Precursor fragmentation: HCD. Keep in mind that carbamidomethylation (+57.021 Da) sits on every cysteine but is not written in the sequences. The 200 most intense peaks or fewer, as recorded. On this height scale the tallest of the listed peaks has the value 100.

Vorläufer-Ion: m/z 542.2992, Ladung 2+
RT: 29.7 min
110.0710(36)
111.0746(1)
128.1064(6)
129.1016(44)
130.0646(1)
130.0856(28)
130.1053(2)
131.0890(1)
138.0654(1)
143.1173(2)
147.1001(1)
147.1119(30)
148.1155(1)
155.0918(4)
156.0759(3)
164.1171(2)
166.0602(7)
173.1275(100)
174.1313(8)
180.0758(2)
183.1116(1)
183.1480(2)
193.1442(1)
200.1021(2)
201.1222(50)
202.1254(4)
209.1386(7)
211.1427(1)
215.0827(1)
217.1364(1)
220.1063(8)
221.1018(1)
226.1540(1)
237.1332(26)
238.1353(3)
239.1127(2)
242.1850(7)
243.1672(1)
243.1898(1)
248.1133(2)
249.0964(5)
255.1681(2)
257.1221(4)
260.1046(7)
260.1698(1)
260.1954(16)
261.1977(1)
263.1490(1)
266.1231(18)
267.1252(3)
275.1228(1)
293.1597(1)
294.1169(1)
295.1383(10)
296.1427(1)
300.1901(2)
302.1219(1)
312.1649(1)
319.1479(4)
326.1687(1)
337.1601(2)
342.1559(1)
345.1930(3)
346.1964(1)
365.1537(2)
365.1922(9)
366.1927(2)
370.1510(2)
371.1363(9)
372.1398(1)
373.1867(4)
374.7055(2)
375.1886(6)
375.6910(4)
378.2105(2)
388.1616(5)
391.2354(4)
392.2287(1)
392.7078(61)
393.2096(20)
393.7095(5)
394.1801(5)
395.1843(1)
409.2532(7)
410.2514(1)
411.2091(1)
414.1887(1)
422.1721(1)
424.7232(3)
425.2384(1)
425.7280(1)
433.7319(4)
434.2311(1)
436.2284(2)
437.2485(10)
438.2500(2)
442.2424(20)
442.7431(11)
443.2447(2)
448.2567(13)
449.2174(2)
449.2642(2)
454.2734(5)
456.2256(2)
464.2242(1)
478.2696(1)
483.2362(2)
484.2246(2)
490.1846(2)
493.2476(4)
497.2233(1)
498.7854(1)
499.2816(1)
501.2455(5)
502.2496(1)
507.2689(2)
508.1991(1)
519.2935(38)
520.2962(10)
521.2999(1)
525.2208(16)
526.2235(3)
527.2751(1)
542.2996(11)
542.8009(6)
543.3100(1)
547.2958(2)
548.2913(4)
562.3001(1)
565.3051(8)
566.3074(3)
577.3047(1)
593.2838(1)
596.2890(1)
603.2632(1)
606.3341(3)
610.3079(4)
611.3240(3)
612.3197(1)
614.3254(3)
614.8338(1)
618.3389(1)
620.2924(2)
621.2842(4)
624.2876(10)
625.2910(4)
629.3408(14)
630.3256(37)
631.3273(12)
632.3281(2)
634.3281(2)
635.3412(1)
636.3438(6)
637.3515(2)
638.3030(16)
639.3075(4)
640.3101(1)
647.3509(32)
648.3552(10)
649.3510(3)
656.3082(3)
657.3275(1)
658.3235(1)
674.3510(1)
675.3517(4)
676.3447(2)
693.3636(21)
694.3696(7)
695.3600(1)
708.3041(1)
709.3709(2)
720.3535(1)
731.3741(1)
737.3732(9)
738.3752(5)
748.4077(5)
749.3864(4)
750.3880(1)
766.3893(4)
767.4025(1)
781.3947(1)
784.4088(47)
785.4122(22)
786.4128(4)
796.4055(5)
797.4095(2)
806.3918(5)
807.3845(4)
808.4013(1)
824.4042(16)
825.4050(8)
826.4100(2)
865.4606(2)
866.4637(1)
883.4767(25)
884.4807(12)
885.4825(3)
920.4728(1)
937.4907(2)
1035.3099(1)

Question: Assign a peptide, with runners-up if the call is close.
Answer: SIVHQAGMLK - confident

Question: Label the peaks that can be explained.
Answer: 147.1119 (y1 +K); 260.1954 (y2 +L); 391.2354 (y3 +M); 448.2567 (y4 +G); 519.2935 (y5 +A); 647.3509 (y6 +Q); 784.4088 (y7 +H); 392.7078 (y7++); 883.4767 (y8 +V); 442.2424 (y8++); 498.7854 (y9++ +I); 201.1222 (b2 +SI); 300.1901 (b3 +V); 437.2485 (b4 +H); 565.3051 (b5 +Q); 636.3438 (b6 +A); 693.3636 (b7 +G); 824.4042 (b8 +M); 937.4907 (b9 +L); 129.1016 (y1-H2O); 130.0856 (y1-NH3); 242.1850 (y2-H2O); 243.1672 (y2-NH3); 630.3256 (y6-NH3); 433.7319 (y8-NH3++); 183.1116 (b2-H2O); 547.2958 (b5-H2O); 675.3517 (b7-H2O); 806.3918 (b8-H2O); 807.3845 (b8-NH3); 173.1275 (a2); 409.2532 (a4); 796.4055 (a8); 542.2996 (parent++); 200.1021 (internal-QA); 209.1386 (internal-VH-CO); 237.1332 (internal-VH); 257.1221 (internal-QAG); 260.1046 (internal-AGM); 266.1231 (internal-HQ); 337.1601 (internal-HQA); 365.1922 (internal-VHQ); 373.1867 (internal-AGML); 388.1616 (internal-QAGM); 394.1801 (internal-HQAG); 436.2284 (internal-VHQA); 110.0710 (imm H); 111.0746 (imm H isotope); 130.1053 (y1-H2O isotope); 131.0890 (y1-NH3 isotope); 148.1155 (y1 isotope); 174.1313 (a2 isotope); 202.1254 (b2 isotope); 238.1353 (internal-VH isotope); 243.1898 (y2-H2O isotope); 261.1977 (y2 isotope); 267.1252 (internal-HQ isotope); 366.1927 (internal-VHQ isotope); 393.2096 (y7++ isotope); 393.7095 (y7++ 2nd isotope); 395.1843 (internal-HQAG isotope); 434.2311 (y8-NH3++ isotope); 438.2500 (b4 isotope); 442.7431 (y8++ isotope); 443.2447 (y8++ 2nd isotope); 449.2642 (y4 isotope); 520.2962 (y5 isotope); 521.2999 (y5 2nd isotope); 542.8009 (parent++ isotope); 566.3074 (b5 isotope); 631.3273 (y6-NH3 isotope); 632.3281 (y6-NH3 2nd isotope); 637.3515 (b6 isotope); 648.3552 (y6 isotope); 694.3696 (b7 isotope); 785.4122 (y7 isotope); 786.4128 (y7 2nd isotope); 797.4095 (a8 isotope); 825.4050 (b8 isotope); 826.4100 (b8 2nd isotope); 884.4807 (y8 isotope); 885.4825 (y8 2nd isotope)

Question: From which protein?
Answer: Actin-related protein 2/3 complex subunit 2 (ARPC2, O15144), residues 108 to 117.

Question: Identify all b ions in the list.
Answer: b2, b3, b4, b5, b6, b7, b8 and b9.

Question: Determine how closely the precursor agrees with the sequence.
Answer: The mass error is -6.3 ppm, as the calculated m/z is 542.3026.